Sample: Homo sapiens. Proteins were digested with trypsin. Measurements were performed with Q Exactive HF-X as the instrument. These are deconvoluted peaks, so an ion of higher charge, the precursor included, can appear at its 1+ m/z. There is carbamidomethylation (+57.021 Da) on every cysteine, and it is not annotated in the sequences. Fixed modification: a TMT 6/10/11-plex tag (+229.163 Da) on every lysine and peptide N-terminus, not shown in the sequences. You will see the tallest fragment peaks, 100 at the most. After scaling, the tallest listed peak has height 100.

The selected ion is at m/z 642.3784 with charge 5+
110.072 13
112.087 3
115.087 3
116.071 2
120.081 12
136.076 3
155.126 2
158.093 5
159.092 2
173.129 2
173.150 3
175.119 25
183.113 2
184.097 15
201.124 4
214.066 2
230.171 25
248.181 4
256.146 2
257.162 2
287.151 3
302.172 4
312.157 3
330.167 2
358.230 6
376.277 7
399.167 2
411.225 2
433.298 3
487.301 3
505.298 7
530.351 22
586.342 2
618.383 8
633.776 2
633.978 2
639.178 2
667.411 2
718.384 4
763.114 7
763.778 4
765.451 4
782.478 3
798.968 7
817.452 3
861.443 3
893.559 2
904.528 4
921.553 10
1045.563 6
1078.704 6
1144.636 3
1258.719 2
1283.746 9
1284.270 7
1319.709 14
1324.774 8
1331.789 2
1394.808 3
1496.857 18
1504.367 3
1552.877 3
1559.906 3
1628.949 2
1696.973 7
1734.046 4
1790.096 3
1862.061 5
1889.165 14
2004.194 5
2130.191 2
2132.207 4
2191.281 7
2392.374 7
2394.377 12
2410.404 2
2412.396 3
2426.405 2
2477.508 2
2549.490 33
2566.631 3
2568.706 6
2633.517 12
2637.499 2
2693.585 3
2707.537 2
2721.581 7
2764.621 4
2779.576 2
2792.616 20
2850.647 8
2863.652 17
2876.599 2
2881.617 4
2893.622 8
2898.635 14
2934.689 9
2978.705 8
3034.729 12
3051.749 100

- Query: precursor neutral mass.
  3206.856 Da, from (m/z − 1.00728) × 5.

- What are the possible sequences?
  QFLFRPWDVTKLKSDTAAAAVR
Conf.: 0.99

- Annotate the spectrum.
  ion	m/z
y1+	175.119
y5+	487.301
y9+	861.443
y11+	1331.789
y13+	1790.096
y14+	1889.165
y15+	2004.194
y17+++	763.114
y21+	2850.647
b1+	358.230
b2+	505.298
b3+	618.383
b4+	765.451
b5+	921.553
b8+	1319.709
b15+	2549.490
b17+	2721.581
b18+	2792.616
b19+	2863.652
b20+	2934.689
y1-NH3+	158.093
y2-NH3+	257.162
y18-NH3+	2426.405
b5-NH3+	904.528
b16-NH3+	2633.517
a5+	893.559
a17+	2693.585
a18+	2764.621
int PWD	399.167
immonium R-NH3	112.087
immonium F	120.081
immonium W	159.092
whole tag	230.171

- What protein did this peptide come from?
  Ubiquitin-like modifier-activating enzyme 1 (UBA1, P22314), residues 516 to 537.